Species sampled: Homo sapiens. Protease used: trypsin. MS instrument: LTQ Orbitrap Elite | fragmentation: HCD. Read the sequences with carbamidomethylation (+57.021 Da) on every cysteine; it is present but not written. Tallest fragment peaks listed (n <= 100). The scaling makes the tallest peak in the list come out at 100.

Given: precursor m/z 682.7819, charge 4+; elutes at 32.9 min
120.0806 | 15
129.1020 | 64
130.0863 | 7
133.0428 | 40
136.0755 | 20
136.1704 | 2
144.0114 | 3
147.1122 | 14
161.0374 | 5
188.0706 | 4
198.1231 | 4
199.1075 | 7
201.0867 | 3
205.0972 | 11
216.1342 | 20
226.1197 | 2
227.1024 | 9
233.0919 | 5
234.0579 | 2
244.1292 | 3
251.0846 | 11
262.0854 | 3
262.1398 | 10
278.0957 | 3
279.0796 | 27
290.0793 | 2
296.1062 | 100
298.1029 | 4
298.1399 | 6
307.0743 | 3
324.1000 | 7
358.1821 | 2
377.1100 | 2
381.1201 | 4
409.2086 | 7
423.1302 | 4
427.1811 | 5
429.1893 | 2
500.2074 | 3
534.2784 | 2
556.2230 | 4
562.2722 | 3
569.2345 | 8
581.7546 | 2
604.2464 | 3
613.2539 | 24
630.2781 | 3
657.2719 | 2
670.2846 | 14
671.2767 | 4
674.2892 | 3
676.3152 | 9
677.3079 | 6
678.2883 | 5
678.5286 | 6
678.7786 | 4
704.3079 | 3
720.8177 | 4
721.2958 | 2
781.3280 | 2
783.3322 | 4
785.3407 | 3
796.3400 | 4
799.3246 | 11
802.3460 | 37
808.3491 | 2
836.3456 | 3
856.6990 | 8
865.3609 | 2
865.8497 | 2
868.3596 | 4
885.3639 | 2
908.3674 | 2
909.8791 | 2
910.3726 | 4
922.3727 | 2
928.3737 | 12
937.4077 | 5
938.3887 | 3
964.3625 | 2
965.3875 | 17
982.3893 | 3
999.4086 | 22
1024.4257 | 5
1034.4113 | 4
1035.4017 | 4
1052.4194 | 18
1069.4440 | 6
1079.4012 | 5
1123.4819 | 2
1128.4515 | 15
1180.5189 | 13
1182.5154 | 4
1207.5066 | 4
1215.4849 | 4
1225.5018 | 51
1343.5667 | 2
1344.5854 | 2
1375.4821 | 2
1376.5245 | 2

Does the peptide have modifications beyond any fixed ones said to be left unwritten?
Modifications to report: none.

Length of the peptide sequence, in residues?
The peptide has 23 residues.

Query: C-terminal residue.
Lysine [K].

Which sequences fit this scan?
CYGGSRGFNCESKPEAEETCFDK 0.99

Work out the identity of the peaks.
147.1122 -> y1; 262.1398 -> y2; 409.2086 -> y3; 569.2345 -> y4; 670.2846 -> y5; 799.3246 -> y6; 928.3737 -> y7; 1128.4515 -> y9; 1225.5018 -> y10; 613.2539 -> y10 2+; 677.3079 -> y11 2+; 720.8177 -> y12 2+; 785.3407 -> y13 2+; 922.3727 -> y15 2+; 1024.4257 -> y17 2+; 783.3322 -> y20 3+; 802.3460 -> y21 3+; 856.6990 -> y22 3+; 324.1000 -> b2; 381.1201 -> b3; 885.3639 -> b8; 999.4086 -> b9; 500.2074 -> b9 2+; 865.3609 -> b15 2+; 965.3875 -> b17 2+; 129.1020 -> y1-H2O; 130.0863 -> y1-NH3; 244.1292 -> y2-H2O; 781.3280 -> y6-H2O; 910.3726 -> y7-H2O; 556.2230 -> y9-NH3 2+; 1207.5066 -> y10-H2O; 604.2464 -> y10-H2O 2+; 982.3893 -> b9-NH3; 133.0428 -> a1; 296.1062 -> a2; 678.2883 -> prec-H2O 4+; 678.5286 -> prec-NH3 4+; 198.1231 -> SK-H2O internal; 199.1075 -> PE-CO internal; 201.0867 -> EA internal; 205.0972 -> GF internal; 216.1342 -> SK internal; 227.1024 -> PE internal; 262.0854 -> TC internal; 290.0793 -> CE internal; 298.1399 -> PEA internal; 358.1821 -> GGSR internal; 377.1100 -> CES internal; 423.1302 -> CFD internal; 427.1811 -> PEAE internal; 657.2719 -> PEAEET internal; 120.0806 -> F immonium; 136.0755 -> Y immonium; 678.7786 -> prec-NH3 4+ isotope

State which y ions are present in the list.
y1, y2, y3, y4, y5, y6, y7, y9, y10, y11, y12, y13, y15, y17, y20, y21 and y22.